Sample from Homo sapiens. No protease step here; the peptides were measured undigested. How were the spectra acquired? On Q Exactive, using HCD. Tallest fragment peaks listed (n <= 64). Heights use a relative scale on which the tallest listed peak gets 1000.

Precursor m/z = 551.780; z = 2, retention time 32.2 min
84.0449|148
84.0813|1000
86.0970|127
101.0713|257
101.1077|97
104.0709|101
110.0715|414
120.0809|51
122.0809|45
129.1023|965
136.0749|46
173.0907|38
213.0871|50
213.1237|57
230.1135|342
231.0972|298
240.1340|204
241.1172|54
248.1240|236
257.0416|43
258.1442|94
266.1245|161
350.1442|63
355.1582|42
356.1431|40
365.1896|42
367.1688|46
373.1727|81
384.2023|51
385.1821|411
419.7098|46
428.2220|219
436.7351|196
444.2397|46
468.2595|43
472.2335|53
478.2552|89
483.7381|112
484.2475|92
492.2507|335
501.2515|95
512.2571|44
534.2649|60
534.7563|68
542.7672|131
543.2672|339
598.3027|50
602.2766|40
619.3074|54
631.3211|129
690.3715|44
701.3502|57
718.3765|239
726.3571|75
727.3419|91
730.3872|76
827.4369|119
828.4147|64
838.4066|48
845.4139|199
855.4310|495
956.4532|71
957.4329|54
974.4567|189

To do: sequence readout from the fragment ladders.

For the precursor at m/z 551.780 in charge state 2+, the neutral mass is 1101.545 Da.

y series (read from the C-terminus; start 19.018, water plus a proton):
y2 248.1240: +229.1062 = a gap that fits Q + T (order open)
y3 385.1821: +137.0581 = H
y4 484.2475: +99.0654 = V
y5 631.3211: +147.0736 = F
y6 730.3872: +99.0661 = V
y7 845.4139: +115.0267 = D
y8 974.4567: +129.0428 = E
Whole peptide (MH+) minus the last y ion: 128.10 = K

b-ion ladder, read starting at the N-terminus, from a single proton (1.007):
b2 258.1442: +257.1369 = a gap that fits E + K, or R + T (order open)
b3 373.1727: +115.0285 = D
b5 619.3074: +246.1347 = a gap that fits F + V (order open)
b6 718.3765: +99.0691 = V
b7 855.4310: +137.0545 = H
Remainder from the last b ion to MH+ minus water: 229.11 = a gap that fits Q + T (order open)

Combined: KEDVFVH[229.1062]. These steps give only the mass of each gap.

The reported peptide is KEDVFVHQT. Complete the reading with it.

QT accounts for the 229.1062 gap (calc. 229.106).
The peptide's calculated mass is 1101.545 Da.

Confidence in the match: very strong
Peak labels: 84.0449 immonium E-H2O, 84.0813 immonium K-NH3, 101.0713 immonium Q, 101.1077 a1, 110.0715 immonium H, 120.0809 immonium F, 230.1135 y2-H2O, 231.0972 y2-NH3, 240.1340 b2-H2O, 241.1172 b2-NH3, 248.1240 y2, 258.1442 b2, 266.1245 int HQ, 355.1582 b3-H2O, 356.1431 b3-NH3, 365.1896 int VHQ, 367.1688 y3-H2O, 373.1727 b3, 384.2023 int FVH, 385.1821 y3, 419.7098 b7-NH3^2, 428.2220 b7^2, 483.7381 b8-NH3^2, 484.2475 y4, 492.2507 b8^2, 512.2571 int FVHQ, 543.2672 parent-NH3^2, 602.2766 b5-NH3, 619.3074 b5, 631.3211 y5, 701.3502 b6-NH3, 718.3765 b6, 730.3872 y6, 827.4369 a7, 838.4066 b7-NH3, 845.4139 y7, 855.4310 b7, 956.4532 y8-H2O, 957.4329 y8-NH3, 974.4567 y8